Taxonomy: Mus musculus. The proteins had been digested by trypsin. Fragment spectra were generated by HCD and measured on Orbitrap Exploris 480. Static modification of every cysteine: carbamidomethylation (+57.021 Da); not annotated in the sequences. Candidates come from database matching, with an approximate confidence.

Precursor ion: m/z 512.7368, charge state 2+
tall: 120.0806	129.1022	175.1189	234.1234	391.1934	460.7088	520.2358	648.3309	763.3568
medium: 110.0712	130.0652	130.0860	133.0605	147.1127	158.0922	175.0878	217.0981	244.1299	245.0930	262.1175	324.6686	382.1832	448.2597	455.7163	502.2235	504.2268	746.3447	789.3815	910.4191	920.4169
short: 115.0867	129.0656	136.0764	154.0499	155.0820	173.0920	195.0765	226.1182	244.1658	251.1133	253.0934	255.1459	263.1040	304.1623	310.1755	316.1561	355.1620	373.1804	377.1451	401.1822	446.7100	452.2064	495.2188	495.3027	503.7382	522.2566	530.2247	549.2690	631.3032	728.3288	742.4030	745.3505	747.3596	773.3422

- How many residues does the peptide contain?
  Its length is 8 residues.

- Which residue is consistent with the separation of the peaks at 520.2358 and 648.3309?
  The difference is 128.0951, which corresponds to lysine (K), residue mass 128.0950.

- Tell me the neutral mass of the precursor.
  In daltons, 1023.459, from (m/z − 1.00728) × 2.

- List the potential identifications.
  NFDKESER (very strong)

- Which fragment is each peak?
  175.1189 [y1], 304.1623 [y2], 391.1934 [y3], 520.2358 [y4], 648.3309 [y5], 324.6686 [y5++], 763.3568 [y6], 382.1832 [y6++], 910.4191 [y7], 455.7163 [y7++], 262.1175 [b2], 377.1451 [b3], 158.0922 [y1-NH3], 373.1804 [y3-H2O], 502.2235 [y4-H2O], 631.3032 [y5-NH3], 316.1561 [y5-NH3++], 745.3505 [y6-H2O], 446.7100 [y7-H2O++], 245.0930 [b2-NH3], 234.1234 [a2], 504.2268 [prec-NH3++], 244.1299 [internal DK], 263.1040 [internal FD], 120.0806 [imm F]

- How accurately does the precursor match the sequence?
  The expected m/z is 512.7383, making the error -3.0 ppm.

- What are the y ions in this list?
  y1, y2, y3, y4, y5, y6 and y7.